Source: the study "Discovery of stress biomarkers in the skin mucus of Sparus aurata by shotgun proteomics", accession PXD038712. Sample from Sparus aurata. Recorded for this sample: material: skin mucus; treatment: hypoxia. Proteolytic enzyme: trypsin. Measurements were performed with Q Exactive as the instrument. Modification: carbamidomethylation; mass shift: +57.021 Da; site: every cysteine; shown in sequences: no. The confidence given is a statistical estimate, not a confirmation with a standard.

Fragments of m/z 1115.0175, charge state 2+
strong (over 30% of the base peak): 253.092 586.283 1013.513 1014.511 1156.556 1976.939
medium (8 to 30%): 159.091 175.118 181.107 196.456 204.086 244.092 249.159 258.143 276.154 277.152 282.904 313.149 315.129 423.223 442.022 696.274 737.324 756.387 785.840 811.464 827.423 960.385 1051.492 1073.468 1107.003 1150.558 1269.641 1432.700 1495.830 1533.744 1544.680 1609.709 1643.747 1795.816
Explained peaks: 276.154 [y2 +EK], 423.223 [y3 +F], 586.283 [y4 +Y], 756.387 [y6 +AV], 827.423 [y7 +A], 1156.556 [y10 +SNQ], 1269.641 [y11 +I], 1432.700 [y12 +Y], 1533.744 [y13 +T], 1976.939 [y17], 253.092 [b2 +HD], 696.274 [b6], 960.385 [b8 +TY], 1073.468 [b9 +I], 737.324 [b13^2+], 1544.680 [b14 +A], 1643.747 [b15 +V], 258.143 [y2-H2O], 249.159 [internal YI-CO], 277.152 [internal YI], 313.149 [internal PTN]
Peptide call: HDPTNMTYISNQAAVYFEK (99%)
Error: -0.2 ppm | Matched intensity: 59% | Backbone bonds with an ion: 11 of 18 | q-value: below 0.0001 | From protein: Stress-induced-phosphoprotein 1 (STIP1, A0A671U2K8) | Position in protein: 281-299 | Species: Sparus aurata | Precursor neutral mass: 2228.020 Da | Order not fixed by the main ion series: H1-D2, P3-M6, S10-Q12, E18-K19